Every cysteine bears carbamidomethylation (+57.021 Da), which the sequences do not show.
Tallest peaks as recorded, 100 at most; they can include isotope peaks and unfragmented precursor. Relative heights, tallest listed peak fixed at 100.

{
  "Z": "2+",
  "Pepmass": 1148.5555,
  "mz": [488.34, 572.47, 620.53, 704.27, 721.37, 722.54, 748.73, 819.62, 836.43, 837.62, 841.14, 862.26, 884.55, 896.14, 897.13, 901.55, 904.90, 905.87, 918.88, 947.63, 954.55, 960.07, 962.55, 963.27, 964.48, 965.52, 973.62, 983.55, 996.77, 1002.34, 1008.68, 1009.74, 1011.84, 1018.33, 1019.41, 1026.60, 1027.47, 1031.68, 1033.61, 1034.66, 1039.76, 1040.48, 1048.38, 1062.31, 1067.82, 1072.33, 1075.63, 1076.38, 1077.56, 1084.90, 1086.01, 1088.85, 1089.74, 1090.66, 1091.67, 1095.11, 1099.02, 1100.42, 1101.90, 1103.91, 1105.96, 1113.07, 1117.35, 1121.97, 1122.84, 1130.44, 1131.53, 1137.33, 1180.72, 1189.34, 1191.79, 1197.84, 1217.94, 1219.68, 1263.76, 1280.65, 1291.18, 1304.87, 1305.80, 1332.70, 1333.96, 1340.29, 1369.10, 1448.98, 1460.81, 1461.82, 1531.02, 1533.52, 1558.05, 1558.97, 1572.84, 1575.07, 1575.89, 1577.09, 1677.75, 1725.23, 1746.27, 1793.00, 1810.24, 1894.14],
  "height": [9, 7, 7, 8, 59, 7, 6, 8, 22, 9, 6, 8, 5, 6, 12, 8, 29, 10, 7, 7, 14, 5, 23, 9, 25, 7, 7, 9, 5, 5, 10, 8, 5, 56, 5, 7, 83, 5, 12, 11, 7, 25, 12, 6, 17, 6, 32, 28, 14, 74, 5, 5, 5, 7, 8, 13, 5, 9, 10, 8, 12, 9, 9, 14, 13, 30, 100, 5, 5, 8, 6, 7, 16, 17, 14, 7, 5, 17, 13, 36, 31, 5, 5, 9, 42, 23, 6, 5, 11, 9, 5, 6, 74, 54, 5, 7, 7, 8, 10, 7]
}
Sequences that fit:
- KDEDLFREWLKDTCGANAK: very strong
Theoretical neutral mass: 2295.0954 Da; Error: +0.5 ppm; Share of listed intensity explained: 42%; Species: Mus musculus
Fragment ions: 488.34 [b4], 704.27 [y7-NH3], 721.37 [y7], 722.54 [y7 13C], 836.43 [y8], 837.62 [y8 13C], 962.55 [y16 2+], 964.48 [y9], 965.52 [y9 13C], 1027.47 [y17 2+], 1033.61 [b8], 1075.63 [b18 2+ or y18-H2O 2+], 1077.56 [y10], 1084.90 [y18 2+], 1219.68 [b9], 1263.76 [y11], 1332.70 [b10], 1460.81 [b11], 1461.82 [b11 13C], 1575.89 [b12], 1577.09 [b12 13C]

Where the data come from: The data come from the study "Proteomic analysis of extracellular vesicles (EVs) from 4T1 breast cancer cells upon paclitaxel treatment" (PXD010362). Organism(s): Mus musculus. Conditions of this sample: strain: 4T1; material: extracellular vesicles; treatment: paclitaxel; time: 72 h; medium: EV-depleted medium with 5% FBS. MS/MS acquired on LTQ Orbitrap Elite. Low-resolution MS/MS; allow 0.5 m/z on fragment masses.